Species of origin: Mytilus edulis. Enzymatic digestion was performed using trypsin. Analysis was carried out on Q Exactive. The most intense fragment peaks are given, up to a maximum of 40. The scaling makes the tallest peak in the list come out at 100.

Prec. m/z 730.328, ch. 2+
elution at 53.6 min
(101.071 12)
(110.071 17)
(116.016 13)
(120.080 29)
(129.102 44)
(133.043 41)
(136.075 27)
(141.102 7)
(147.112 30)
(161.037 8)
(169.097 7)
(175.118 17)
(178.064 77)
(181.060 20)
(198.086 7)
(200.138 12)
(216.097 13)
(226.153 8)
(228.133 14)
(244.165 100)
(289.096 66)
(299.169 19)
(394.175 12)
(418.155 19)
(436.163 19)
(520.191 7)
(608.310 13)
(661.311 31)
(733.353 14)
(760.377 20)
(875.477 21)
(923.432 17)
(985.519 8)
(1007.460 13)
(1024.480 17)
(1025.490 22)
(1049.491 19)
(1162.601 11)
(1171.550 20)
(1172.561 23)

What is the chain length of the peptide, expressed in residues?
The peptide is 12 residues long.

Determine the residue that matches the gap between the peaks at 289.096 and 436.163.
The gap is 147.067, which matches phenylalanine (F), residue mass 147.068.

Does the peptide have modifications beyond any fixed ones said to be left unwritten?
Yes, it is modified: carbamidomethylation on C1.

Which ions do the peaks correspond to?
147.112: y1 | 244.165: y2 | 661.311: y6 | 760.377: y7 | 923.432: y8 | 1024.480: y9 | 1171.550: y10 | 289.096: b2 | 436.163: b3 | 129.102: y1-H2O | 226.153: y2-H2O | 1007.460: y9-NH3 | 418.155: b3-H2O | 520.191: b4-NH3 | 133.043: a1 | 198.086: SQ-H2O internal | 216.097: SQ internal | 101.071: immonium Q | 120.080: immonium F | 136.075: immonium Y | 1172.561: y10 isotope

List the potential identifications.
C(cam)QFTYVSQSDPK (prob. 0.99)

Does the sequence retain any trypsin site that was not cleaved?
Zero missed sites.

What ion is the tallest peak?
That's y2 at m/z 244.165, in other words the last 2 residues (PK), charge 1+.

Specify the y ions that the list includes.
y1, y2, y6, y7, y8, y9 and y10.

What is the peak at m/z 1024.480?
The peak at m/z 1024.480 is y9: the last 9 residues (TYVSQSDPK), charge 1+.